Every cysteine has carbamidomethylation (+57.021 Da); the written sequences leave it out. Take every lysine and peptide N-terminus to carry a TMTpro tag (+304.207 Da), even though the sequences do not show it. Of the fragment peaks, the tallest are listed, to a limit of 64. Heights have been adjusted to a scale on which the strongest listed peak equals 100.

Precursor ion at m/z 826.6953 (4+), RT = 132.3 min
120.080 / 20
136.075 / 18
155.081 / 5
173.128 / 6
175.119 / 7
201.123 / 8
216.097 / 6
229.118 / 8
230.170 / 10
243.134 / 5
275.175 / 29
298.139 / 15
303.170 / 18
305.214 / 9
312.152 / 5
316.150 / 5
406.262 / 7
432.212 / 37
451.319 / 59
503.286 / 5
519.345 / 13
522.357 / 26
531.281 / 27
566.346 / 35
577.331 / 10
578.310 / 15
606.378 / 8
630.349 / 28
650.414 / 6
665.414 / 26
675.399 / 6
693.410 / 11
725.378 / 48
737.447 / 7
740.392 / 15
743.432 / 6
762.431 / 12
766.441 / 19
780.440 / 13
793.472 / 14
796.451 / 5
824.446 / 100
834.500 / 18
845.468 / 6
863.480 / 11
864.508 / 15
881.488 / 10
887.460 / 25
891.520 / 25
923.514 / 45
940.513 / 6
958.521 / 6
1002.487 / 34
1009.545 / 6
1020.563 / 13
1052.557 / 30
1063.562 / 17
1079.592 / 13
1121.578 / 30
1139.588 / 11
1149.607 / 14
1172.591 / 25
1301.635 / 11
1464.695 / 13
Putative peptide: SADFVVESIGSEVGTLGFAIEGPSQAK
Match probability: 99%
Competing matches: -
Modifications: only the fixed ones
Precursor error: -0.3 ppm
Backbone bonds with an ion: 13 of 26
Protein match: Filamin-B (Flnb, Q80X90)
Taxon: Mus musculus
Precursor neutral mass: 3302.752 Da
Order not shown by the fragments: S1-D3, I9-I20
Ions assigned:
451.32: y1
522.36: y2
650.41: y3
737.45: y4
834.50: y5
891.52: y6
1020.56: y7
578.31: b3
725.38: b4
824.45: b5
923.51: b6
1052.56: b7
1139.59: b8
881.49: y15-NH3(2+)
1121.58: b8-H2O
796.45: a5
155.08: int(GP)
173.13: int(SI-CO)
201.12: int(SI)
216.10: int(SQ)
229.12: int(VE)
243.13: int(IE)
298.14: int(VES-H2O)
316.15: int(VES)
120.08: F immonium
305.21: tag ion

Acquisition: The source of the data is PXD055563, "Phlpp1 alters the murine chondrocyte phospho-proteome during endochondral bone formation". This one is from Mus musculus. Digestion protease: trypsin. Instrument: Orbitrap Fusion Lumos.